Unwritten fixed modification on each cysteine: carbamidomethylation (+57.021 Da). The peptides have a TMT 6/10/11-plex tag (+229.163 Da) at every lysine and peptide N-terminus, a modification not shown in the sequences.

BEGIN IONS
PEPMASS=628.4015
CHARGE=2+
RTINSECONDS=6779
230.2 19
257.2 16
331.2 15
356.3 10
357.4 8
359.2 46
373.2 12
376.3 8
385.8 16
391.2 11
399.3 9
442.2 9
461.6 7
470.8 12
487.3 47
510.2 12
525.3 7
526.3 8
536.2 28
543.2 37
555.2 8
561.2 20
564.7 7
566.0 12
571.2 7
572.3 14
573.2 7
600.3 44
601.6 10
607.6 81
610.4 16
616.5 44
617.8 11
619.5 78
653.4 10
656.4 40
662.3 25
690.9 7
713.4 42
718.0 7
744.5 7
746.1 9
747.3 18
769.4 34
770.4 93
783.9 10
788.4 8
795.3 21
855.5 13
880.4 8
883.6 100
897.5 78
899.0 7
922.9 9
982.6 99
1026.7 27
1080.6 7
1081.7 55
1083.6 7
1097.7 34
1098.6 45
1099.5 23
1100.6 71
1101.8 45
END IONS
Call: EQLLGLVVR (prob. 0.99)
Modifications: only the fixed ones | Calculated monoisotopic mass: 1254.7863 Da | Error: +1.7 ppm | Share of listed intensity explained: 54% | Backbone bonds with an ion: 8 of 8 | Source protein: Dynein-1-beta heavy chain (PAPYR_7517, A0ABQ8UCW4) | Precursor neutral mass: 1254.788 Da | Stretches of unproven order: none
Peaks accounted for:
* 257.2 = y2-NH3+
* 331.2 = a1+
* 356.3 = y3-NH3+
* 359.2 = b1+
* 373.2 = y3+
* 487.3 = b2+
* 525.3 = y5-H2O+
* 526.3 = y5-NH3+
* 543.2 = y5+
* 572.3 = a3+
* 600.3 = b3+
* 619.5 = parent-H2O++
* 656.4 = y6+
* 713.4 = b4+
* 769.4 = y7+
* 770.4 = b5+
* 855.5 = a6+
* 883.6 = b6+
* 897.5 = y8+
* 982.6 = b7+
* 1081.7 = b8+

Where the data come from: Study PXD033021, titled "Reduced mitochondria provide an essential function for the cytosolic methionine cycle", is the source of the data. Sample from Paratrimastix pyriformis. Digest: trypsin. Instrument: Orbitrap Fusion, CID. Low-resolution MS/MS; allow 0.5 m/z on fragment masses.